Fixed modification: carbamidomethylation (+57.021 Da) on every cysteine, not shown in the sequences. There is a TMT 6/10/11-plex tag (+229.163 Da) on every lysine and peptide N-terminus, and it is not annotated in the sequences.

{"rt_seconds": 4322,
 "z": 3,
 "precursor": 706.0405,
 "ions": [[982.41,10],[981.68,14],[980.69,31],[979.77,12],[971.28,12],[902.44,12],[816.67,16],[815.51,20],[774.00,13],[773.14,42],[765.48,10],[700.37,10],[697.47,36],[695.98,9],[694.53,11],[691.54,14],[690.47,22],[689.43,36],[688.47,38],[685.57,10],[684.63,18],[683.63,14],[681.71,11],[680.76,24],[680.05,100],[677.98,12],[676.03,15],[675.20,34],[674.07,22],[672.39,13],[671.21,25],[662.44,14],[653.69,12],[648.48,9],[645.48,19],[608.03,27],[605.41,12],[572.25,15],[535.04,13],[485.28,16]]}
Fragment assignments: 485.28 (y3 +YFR) | 572.25 (y4 +S) | 902.44 (y7 +NTD) | 773.14 (b10++) | 608.03 (b7++ or y10-H2O++)
First choice: LKSPSQDNTDSYFR
Probability: 0.90
Modified residues: only the fixed ones | Calculated monoisotopic mass: 2115.1002 Da | Error: -0.3 ppm | Bonds covered: 3 of 13 | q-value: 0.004 | Source protein: Ras GTPase-activating protein nGAP (RASAL2, Q9UJF2) | Neutral mass: 2115.100 Da

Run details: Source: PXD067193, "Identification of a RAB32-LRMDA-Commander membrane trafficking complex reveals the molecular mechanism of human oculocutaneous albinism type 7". This one is from Homo sapiens. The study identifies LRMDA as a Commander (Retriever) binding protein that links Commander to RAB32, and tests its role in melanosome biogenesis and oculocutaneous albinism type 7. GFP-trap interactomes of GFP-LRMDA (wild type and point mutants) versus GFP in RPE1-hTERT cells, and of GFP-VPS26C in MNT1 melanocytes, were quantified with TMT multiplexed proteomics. The sample: material: GFP-trap pulldown from cultured cells; treatment: GFP-trap pull-down; method: TMT 10plex, high-pH fractionated, SPS-MS3, Proteome Discoverer result file. Proteins were digested with trypsin. Fragmentation was carried out by CID. Fragments were measured at unit resolution, so match them within 0.5 m/z.